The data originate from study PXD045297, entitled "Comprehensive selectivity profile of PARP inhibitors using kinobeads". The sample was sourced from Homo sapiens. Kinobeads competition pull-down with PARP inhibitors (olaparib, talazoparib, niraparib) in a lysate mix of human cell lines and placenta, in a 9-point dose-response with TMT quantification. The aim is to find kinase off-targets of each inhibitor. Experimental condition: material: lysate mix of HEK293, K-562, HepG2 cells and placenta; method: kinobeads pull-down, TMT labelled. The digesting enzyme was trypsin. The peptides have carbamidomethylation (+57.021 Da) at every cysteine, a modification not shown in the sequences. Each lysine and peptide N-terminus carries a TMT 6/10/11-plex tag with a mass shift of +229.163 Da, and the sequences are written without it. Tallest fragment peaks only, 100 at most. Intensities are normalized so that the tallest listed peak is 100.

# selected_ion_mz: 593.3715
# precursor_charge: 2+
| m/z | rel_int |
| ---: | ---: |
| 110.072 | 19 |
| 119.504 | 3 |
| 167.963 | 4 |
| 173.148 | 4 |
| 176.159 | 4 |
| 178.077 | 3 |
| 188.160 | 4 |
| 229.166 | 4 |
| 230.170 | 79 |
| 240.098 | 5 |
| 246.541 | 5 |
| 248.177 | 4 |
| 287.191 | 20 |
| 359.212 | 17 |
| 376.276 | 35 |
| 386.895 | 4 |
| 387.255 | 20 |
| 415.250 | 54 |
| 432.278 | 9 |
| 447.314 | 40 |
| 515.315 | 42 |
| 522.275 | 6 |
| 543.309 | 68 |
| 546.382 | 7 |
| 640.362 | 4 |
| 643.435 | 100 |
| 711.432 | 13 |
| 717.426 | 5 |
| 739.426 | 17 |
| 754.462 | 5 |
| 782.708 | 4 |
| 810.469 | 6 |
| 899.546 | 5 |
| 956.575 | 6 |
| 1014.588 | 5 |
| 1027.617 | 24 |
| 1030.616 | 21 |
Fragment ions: cleaved tag = 230.170, b1+ = 287.191, y1+ = 376.276, a2+ = 387.255, b2+ = 415.250, y2+ = 447.314, a3+ = 515.315, b3+ = 543.309, y3+ = 546.382, b4+ = 640.362, y4+ = 643.435, a5+ = 711.432, b5+ = 739.426, y5-NH3+ = 754.462, b6+ = 810.469, y6+ = 899.546
Suggested sequence: GQQPVAK
Match confidence: 99%
Modified residues: only the fixed ones | Monoisotopic mass: 1184.7283 Da | Precursor error: +0.1 ppm | Backbone bonds with an ion: 6 of 6 | Species: Homo sapiens | Observed mass: 1184.728 Da | Residues whose order the peaks leave open: none